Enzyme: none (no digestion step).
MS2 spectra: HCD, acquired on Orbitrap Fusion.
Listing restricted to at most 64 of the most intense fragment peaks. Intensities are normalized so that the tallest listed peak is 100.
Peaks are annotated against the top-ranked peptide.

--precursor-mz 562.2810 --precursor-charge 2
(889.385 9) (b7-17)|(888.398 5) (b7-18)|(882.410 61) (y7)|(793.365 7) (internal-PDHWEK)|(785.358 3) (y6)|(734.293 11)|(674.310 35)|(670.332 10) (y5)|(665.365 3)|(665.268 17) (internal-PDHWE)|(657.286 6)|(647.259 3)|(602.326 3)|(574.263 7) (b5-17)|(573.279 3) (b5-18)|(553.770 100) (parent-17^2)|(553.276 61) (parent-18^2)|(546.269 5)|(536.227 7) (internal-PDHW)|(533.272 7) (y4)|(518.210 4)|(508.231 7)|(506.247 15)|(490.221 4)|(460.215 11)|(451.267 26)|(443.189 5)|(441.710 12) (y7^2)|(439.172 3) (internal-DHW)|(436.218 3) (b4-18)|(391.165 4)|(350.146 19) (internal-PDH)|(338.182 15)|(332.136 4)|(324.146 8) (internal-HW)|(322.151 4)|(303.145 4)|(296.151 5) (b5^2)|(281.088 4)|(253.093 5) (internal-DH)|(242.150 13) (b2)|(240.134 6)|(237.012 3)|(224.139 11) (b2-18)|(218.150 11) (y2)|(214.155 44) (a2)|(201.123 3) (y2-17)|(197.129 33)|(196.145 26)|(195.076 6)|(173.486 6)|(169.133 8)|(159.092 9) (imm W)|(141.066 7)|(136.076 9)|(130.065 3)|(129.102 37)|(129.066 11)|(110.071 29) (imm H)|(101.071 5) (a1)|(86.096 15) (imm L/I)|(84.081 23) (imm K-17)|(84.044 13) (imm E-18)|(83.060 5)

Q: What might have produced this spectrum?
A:
1) QLPDHWEKA (firm, 99%)
Another precursor seems to contribute: RTSDVDYRL (2+, m/z 562.79): 451.27 y3, 460.22 b4, 665.37 y5, 674.31 b6